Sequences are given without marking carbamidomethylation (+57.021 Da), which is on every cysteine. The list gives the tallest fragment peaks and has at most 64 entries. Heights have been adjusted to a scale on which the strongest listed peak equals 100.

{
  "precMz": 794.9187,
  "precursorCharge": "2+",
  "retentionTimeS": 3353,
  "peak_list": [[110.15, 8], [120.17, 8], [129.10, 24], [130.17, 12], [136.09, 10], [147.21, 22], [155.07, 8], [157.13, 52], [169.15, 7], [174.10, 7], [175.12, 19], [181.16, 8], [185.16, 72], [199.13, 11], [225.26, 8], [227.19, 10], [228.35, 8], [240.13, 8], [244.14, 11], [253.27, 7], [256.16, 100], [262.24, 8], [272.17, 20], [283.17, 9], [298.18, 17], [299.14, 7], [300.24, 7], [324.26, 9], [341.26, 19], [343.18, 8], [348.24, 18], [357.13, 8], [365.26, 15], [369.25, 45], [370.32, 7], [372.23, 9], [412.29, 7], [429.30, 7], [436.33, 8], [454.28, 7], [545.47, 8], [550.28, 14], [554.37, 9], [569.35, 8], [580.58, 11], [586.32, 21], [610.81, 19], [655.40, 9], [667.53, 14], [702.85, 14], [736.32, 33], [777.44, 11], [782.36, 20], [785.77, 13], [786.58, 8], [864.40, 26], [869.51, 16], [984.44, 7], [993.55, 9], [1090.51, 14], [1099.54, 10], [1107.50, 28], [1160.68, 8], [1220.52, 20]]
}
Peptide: ALALLNEKGENAW(+31.99)K
P(correct): 75%
Next best: AIALLNEKGENAW(+31.99)K (15%)
I/L variants: identical fragment masses.
Precursor neutral mass: 1587.823 Da
Peak identities for the leading candidate: 147.21 y1, 365.26 y2, 436.33 y3, 550.28 y4, 736.32 y6, 864.40 y7, 993.55 y8, 1107.50 y9, 554.37 y9²⁺, 1220.52 y10, 610.81 y10²⁺, 667.53 y11²⁺, 702.85 y12²⁺, 185.16 b2, 256.16 b3, 369.25 b4, 129.10 y1-H2O, 348.24 y2-NH3, 1090.51 y9-NH3, 545.47 y9-H2O²⁺, 157.13 a2, 341.26 a4, 454.28 a5, 785.77 precursor-H2O²⁺, 370.32 b4 iso1

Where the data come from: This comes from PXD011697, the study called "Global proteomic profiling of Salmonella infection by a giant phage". Sample conditions: organism: Salmonella enterica serovar Typhimurium; material: cells; medium: M9CA medium with glucose. The peptides come from proteins digested with trypsin. MS instrument: Orbitrap Fusion Lumos. Fragment tolerance: 0.5 m/z.